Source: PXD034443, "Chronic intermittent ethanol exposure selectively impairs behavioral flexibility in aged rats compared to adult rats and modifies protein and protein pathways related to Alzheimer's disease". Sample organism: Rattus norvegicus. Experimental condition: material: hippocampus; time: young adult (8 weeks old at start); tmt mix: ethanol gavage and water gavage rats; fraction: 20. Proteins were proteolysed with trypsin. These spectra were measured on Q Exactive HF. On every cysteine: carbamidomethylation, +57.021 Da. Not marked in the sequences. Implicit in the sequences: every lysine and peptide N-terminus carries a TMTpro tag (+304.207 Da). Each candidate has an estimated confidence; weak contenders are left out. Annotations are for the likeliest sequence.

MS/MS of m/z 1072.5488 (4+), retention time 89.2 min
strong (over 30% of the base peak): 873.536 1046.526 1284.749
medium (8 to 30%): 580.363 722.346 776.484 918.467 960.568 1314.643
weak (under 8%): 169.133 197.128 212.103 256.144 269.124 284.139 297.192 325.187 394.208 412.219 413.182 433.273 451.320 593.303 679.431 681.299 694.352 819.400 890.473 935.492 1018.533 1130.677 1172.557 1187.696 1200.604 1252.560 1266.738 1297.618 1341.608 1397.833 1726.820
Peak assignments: {"169.133": "int PV-CO", "197.128": "int PV", "212.103": "int NP", "256.144": "int PW-CO", "269.124": "int PGN", "284.139": "int PW", "325.187": "int PVQ", "412.219": "int PGGLS", "413.182": "int PWE", "433.273": "b1", "451.320": "y1", "580.363": "y2", "593.303": "b2", "679.431": "y3", "681.299": "int PGNPWE", "694.352": "a3", "722.346": "b3", "776.484": "y4", "819.400": "b4", "873.536": "y5", "890.473": "a5", "918.467": "b5", "960.568": "y6", "1018.533": "a6", "1046.526": "b6", "1130.677": "y8", "1187.696": "y9", "1200.604": "b8", "1266.738": "y10-H2O", "1284.749": "y10", "1297.618": "b9-NH3", "1314.643": "b9", "1397.833": "y11", "1726.820": "b12"}
Proposed peptide: QCEPVQPGNPWESGSLSSAAVTSESLPGGLSPPVEK (prob. 99%)
Monoisotopic mass: 4286.1662 Da; Matched intensity: 96%; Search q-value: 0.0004; Source protein: Disks large homolog 1 (Dlg1, Q62696); Position in protein: 72-107; Species: Rattus norvegicus; Neutral mass: 4286.166 Da; Order not fixed by the main ion series: P7-G8, P10-E12, S13-S25, G29-L30